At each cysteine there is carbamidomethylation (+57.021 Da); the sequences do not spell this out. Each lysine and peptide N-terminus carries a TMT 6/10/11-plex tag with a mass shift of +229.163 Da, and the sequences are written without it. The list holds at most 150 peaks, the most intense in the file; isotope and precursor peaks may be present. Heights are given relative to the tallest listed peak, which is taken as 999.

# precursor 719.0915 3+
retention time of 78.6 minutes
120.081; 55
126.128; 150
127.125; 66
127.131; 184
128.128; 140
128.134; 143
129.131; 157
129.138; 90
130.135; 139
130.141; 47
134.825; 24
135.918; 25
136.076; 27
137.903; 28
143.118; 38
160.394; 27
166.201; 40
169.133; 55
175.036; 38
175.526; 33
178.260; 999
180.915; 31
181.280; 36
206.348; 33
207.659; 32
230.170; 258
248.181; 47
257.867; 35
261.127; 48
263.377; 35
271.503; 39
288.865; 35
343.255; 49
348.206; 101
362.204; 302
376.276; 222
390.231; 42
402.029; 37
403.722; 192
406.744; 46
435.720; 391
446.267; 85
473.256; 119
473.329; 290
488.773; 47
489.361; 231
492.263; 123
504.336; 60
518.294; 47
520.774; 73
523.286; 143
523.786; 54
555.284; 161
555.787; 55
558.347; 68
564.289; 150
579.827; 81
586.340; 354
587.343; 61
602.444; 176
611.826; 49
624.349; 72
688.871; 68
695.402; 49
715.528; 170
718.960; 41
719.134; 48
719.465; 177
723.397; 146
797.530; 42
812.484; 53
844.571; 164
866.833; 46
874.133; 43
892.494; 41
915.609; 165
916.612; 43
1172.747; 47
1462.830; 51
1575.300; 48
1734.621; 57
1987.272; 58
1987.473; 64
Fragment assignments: y1 376.276; y2 489.361; y3 602.444; y4 715.528; y5 844.571; y6 915.609; y9 1172.747; b3 473.256; b4 586.340; b5 723.397; b5++ 362.204; b6++ 435.720; b7++ 492.263; b8++ 520.774; b9++ 564.289; b9-H2O++ 555.284; b10-H2O++ 611.826; a4 558.347; a5 695.402; internal-M(+15.99)I 261.127; tag ion 230.170; tag reporter 126.128; tag reporter 127.125; tag reporter 127.131; tag reporter 128.128; tag reporter 128.134; tag reporter 129.131; tag reporter 129.138; tag reporter 130.135; tag reporter 130.141; b9-H2O++ M+1 555.787; b4 M+1 587.343; y6 M+1 916.612
Interpretation: DGALHM(+15.99)IGSLAEILLK
Match confidence: secure, 99%
Modified residues: oxidation on M6; Chemical formula: C91[13C]8H169N21[15N]2O27S; Precursor mass error: +1.8 ppm; Share of listed intensity explained: 55%; Source protein: Importin-7 (Ipo7, G3I7Z8); Taxon: Cricetulus griseus

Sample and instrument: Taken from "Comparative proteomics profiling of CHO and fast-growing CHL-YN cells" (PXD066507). Sample origin: Cricetulus griseus. Recorded for this sample: tmt channels: CHO-K1-IgG cells, CHL-YN-IgG cells, lung tissue (triplicates); fraction: 23. Protein cleavage by trypsin. Note that the data were acquired on Orbitrap Fusion Lumos with HCD fragmentation.